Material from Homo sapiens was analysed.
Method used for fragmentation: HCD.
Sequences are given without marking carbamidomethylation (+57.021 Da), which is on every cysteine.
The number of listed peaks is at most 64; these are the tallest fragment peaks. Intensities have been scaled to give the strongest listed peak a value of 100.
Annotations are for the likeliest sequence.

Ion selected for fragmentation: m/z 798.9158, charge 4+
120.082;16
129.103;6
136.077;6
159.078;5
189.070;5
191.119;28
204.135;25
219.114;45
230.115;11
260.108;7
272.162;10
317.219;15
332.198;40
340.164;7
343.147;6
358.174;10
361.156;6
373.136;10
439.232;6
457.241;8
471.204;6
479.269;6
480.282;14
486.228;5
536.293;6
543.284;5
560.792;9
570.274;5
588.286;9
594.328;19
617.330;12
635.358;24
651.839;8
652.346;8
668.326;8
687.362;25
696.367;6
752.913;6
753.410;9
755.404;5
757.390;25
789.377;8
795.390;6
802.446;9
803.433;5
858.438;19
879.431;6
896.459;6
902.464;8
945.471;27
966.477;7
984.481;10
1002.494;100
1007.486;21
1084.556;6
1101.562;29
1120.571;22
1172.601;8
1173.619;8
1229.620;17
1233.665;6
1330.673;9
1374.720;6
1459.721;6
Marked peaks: 204.135 -> y2 +GK, 317.219 -> y3 +L, 480.282 -> y4 +Y, 594.328 -> y5 +N, 757.390 -> y6 +Y, 858.438 -> y7 +T, 945.471 -> y8 +S, 1002.494 -> y9 +G, 1101.562 -> y10 +V, 1172.601 -> y11 +A, 1229.620 -> y12 +G, 1330.673 -> y13 +T, 795.390 -> y16++ +MGA, 219.114 -> b2 +AF, 332.198 -> b3 +L, 479.269 -> b4 +F, 536.293 -> b5 +G, 635.358 -> b6 +V, 879.431 -> b8 +DE, 1007.486 -> b9 +Q, 1120.571 -> b10 +L, 1233.665 -> b11 +L, 129.103 -> y1-H2O, 984.481 -> y9-H2O, 191.119 -> a2, 159.078 -> int(SA), 189.070 -> int(MG), 230.115 -> int(GAT), 260.108 -> int(MGA), 272.162 -> int(LSA), 361.156 -> int(MGAT), 373.136 -> int(DEQ), 120.082 -> F immonium, 136.077 -> Y immonium
Proposed peptide: AFLFGVDEQLLSALVMGATGAVGSTYNYLGK (99%)
Modified residues: none; Formula: C146H226N34O44S; Calculated monoisotopic mass: 3191.6213 Da; Mass error: +4.0 ppm; Matched intensity: 72%; Organism: Homo sapiens